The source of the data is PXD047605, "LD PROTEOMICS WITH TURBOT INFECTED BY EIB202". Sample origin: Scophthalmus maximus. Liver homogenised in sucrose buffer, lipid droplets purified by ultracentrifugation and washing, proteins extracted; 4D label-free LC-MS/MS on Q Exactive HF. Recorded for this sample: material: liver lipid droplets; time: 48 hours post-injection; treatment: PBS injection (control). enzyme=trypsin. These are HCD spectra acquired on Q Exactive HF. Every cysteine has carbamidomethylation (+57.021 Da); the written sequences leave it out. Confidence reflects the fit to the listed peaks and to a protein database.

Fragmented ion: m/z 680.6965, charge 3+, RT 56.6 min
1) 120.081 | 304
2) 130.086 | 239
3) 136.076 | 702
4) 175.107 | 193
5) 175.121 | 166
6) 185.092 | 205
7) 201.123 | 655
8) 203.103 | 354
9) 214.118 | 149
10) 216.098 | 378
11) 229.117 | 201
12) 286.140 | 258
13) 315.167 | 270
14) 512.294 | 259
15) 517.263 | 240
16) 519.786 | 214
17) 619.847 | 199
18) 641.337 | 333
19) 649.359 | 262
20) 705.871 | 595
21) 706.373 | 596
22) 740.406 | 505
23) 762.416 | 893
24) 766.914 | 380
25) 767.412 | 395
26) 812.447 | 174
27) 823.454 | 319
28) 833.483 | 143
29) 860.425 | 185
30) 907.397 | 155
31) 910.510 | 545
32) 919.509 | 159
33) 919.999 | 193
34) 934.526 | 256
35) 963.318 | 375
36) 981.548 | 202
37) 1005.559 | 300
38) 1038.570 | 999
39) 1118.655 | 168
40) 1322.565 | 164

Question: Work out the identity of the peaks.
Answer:
  175.121 y1
  512.294 y4
  641.337 y5
  740.406 y6
  910.510 y8
  981.548 y9
  1038.570 y10
  519.786 y10^2+
  619.847 y12^2+
  705.871 y14^2+
  762.416 y15^2+
  203.103 b2
  517.263 b5
  185.092 b2-H2O
  286.140 b3-H2O
  175.107 a2
  201.123 internal SI
  214.118 internal NV
  216.098 internal TN
  229.117 internal VE
  315.167 internal TNV
  706.373 y14^2+ 13C

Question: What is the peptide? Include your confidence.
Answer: TTTNVLGDSIGAGIVEHLSR
Probability: 95%

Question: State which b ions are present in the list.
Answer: b2 and b5.